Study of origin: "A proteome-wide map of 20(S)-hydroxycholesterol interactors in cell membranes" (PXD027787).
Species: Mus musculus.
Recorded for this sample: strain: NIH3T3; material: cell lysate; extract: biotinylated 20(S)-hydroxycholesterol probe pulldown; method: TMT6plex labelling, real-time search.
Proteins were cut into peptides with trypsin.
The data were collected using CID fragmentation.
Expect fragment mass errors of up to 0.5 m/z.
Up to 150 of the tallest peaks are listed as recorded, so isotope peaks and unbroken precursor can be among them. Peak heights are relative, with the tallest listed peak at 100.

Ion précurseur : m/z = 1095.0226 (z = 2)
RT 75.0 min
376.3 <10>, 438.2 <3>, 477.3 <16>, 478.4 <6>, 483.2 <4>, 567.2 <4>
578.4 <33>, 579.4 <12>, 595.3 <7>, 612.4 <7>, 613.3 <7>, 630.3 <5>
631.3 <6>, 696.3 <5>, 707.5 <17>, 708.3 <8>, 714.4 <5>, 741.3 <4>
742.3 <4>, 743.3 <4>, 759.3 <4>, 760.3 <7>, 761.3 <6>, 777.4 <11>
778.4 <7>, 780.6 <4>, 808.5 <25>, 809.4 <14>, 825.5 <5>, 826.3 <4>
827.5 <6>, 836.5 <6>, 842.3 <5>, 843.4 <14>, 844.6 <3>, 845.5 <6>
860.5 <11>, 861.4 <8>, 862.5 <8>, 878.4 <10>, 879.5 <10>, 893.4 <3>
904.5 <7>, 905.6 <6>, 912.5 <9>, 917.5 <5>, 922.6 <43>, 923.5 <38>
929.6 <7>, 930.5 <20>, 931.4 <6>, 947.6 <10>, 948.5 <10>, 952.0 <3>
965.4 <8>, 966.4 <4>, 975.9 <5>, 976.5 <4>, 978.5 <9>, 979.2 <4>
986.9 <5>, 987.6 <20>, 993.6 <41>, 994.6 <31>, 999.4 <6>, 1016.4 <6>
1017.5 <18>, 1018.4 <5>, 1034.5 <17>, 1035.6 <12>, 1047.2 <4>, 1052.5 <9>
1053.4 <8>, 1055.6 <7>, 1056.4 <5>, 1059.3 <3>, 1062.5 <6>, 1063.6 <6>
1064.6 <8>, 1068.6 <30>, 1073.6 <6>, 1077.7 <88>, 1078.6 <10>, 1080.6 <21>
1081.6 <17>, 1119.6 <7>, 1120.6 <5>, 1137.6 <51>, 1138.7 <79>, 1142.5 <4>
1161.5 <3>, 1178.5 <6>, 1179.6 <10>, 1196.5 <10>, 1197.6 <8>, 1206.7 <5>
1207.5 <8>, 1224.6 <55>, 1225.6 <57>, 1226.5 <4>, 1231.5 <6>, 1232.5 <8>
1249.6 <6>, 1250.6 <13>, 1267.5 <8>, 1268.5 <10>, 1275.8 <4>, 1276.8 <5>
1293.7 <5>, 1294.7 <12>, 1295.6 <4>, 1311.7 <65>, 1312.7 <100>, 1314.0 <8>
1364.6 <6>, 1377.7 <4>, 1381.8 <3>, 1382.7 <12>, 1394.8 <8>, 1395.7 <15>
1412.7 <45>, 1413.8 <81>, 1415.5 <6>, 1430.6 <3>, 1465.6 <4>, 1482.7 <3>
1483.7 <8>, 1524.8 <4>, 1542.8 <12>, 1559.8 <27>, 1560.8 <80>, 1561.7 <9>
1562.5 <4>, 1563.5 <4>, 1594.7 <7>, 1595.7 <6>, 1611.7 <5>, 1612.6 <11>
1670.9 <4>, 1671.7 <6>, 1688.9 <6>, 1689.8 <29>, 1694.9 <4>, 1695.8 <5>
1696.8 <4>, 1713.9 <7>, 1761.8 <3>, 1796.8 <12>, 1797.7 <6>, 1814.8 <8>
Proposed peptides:
1. SENGLEFTSSGSANTETTK(+229.16) (prob. 99%)
Mods: a TMT 6/10/11-plex tag on K19; Molecular formula: C87[13C]4H146N23[15N]O38; Calculated mass: 2188.0334 Da; Share of listed intensity explained: 44%; Organism: Mus musculus; Measured neutral mass: 2188.031 Da
Assignments: 376.3 -> y1, 477.3 -> y2, 578.4 -> y3, 707.5 -> y4, 808.5 -> y5, 922.6 -> y6, 993.6 -> y7, 1080.6 -> y8, 1137.6 -> y9, 1224.6 -> y10, 1311.7 -> y11, 1412.7 -> y12, 1559.8 -> y13, 1688.9 -> y14, 630.3 -> b6, 777.4 -> b7, 878.4 -> b8, 965.4 -> b9, 1052.5 -> b10, 1196.5 -> b12, 1267.5 -> b13, 1482.7 -> b15, 1611.7 -> b16, 904.5 -> y6-18, 976.5 -> y7-17, 1119.6 -> y9-18, 1206.7 -> y10-18, 1293.7 -> y11-18, 1294.7 -> y11-17, 1395.7 -> y12-17, 1542.8 -> y13-17, 1670.9 -> y14-18, 612.4 -> b6-18, 613.3 -> b6-17, 759.3 -> b7-18, 760.3 -> b7-17, 860.5 -> b8-18, 1034.5 -> b10-18, 1178.5 -> b12-18, 1179.6 -> b12-17, 1249.6 -> b13-18, 1250.6 -> b13-17, 1364.6 -> b14-17, 1465.6 -> b15-17, 1594.7 -> b16-17, 1695.8 -> b17-17, 1796.8 -> b18-17, 478.4 -> y2 iso1, 579.4 -> y3 iso1, 708.3 -> y4 iso1, 778.4 -> b7 iso1, 809.4 -> y5 iso1, 966.4 -> b9 iso1, 994.6 -> y7 iso1, 1035.6 -> b10-18 iso1, 1081.6 -> y8 iso1, 1197.6 -> b12 iso1, 1295.6 -> y11-17 iso1, 1595.7 -> b16-17 iso1, 1696.8 -> b17-17 iso1, 1797.7 -> b18-17 iso1